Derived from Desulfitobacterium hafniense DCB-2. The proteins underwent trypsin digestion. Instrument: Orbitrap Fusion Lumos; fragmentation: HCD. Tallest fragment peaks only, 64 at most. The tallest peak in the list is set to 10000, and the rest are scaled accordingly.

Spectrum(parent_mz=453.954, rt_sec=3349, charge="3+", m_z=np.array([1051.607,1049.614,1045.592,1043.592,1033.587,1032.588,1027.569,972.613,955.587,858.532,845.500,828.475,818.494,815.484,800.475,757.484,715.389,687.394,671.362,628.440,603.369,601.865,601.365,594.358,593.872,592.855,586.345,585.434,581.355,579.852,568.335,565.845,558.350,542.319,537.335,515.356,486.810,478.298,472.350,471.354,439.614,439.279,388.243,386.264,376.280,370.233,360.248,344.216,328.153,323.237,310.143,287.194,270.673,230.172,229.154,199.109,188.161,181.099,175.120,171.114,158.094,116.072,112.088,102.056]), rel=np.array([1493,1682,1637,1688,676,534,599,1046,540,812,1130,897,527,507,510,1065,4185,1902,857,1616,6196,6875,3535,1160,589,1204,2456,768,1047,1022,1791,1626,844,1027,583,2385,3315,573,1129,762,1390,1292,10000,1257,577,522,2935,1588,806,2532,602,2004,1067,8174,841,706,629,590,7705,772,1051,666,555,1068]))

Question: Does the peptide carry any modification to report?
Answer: Yes, the peptide carries a TMT 6/10/11-plex tag on the N-terminus and a TMT 6/10/11-plex tag on K7.

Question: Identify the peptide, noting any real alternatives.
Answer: [+229.1629]-GTPTELK[+229.1629]R
Confidence: firm
Lower-ranked matches: none

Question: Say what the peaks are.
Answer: imm E (102.056) | imm R-NH3 (112.088) | y1-NH3 (158.094) | int. TP-CO (171.114) | y1 (175.120) | int. TP-H2O (181.099) | int. TP (199.109) | cleaved tag (230.172) | b1 (287.194) | int. PTE-H2O (310.143) | y3^2 (323.237) | int. PTE (328.153) | a2 (360.248) | b2-H2O (370.233) | b2 (388.243) | int. LK[+229.1629] (471.354) | y6-NH3^2 (478.298) | y6^2 (486.810) | y2-NH3 (515.356) | y7^2 (537.335) | a4 (558.350) | b4-H2O (568.335) | b4 (586.345) | y3-NH3 (628.440) | a5 (687.394) | b5 (715.389) | y4-NH3 (757.484) | a6 (800.475) | b6 (828.475) | y5-NH3 (858.532) | y6-NH3 (955.587) | y6 (972.613)